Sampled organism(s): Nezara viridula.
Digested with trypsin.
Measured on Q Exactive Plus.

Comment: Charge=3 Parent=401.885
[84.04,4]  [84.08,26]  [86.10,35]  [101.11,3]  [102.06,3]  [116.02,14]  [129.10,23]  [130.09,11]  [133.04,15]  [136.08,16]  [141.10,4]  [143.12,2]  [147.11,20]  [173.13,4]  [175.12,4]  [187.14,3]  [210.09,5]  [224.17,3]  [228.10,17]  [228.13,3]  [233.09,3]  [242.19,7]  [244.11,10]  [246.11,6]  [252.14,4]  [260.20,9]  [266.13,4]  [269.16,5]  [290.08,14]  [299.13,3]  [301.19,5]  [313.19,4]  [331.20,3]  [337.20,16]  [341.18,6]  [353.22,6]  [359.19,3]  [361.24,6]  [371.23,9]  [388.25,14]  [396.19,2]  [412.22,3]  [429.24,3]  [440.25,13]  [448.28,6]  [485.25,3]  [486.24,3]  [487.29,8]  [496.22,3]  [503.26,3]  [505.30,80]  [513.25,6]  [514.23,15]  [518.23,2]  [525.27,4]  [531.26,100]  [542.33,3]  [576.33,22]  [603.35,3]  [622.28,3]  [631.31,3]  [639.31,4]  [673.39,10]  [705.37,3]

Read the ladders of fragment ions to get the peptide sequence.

Precursor record: m/z 401.885 | charge 3+ | neutral mass 1202.633 Da.

The y ions, taken from the C-terminus, build up from water plus a proton (19.018):
y1 147.11: +128.09 = K
y2 260.20: +113.09 = L/I
y3 361.24: +101.04 = T
y4 448.28: +87.04 = S
y5 505.30: +57.02 = G
y6 576.33: +71.03 = A
y7 673.39: +97.06 = P
Whole peptide (MH+) minus the last y ion: 530.25 = a gap, left open

b ladder (N-terminus first), start = proton (1.007):
b2 242.19: +241.18 = a gap (could be K + L/I, in either order)
b3 371.23: +129.04 = E
b4 531.26: +160.03 = C(+57.02)

These singly charged ions give only part of the sequence: <241.18>EC(cam)PAGSTLK. L is written for L/I.

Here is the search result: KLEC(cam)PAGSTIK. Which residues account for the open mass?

241.18 Da is KL, whose residues add up to 241.179.
Peptide mass: 1202.633 Da (calculated).

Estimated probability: 99%
Fragment assignments:
84.04 → immonium E-H2O
84.08 → immonium K-NH3
86.10 → immonium L/I
101.11 → a1
102.06 → immonium E
129.10 → y1-H2O
130.09 → y1-NH3
133.04 → immonium C(cam)
147.11 → y1
224.17 → b2-H2O
228.10 → int. GST-H2O
242.19 → b2
246.11 → int. GST
260.20 → y2
266.13 → b4^2
290.08 → int. EC(cam)
337.20 → y7^2
353.22 → b3-H2O
359.19 → int. GSTI
361.24 → y3
371.23 → b3
448.28 → y4
487.29 → y5-H2O
503.26 → a4
505.30 → y5
513.25 → b4-H2O
514.23 → b4-NH3
531.26 → b4
576.33 → y6
673.39 → y7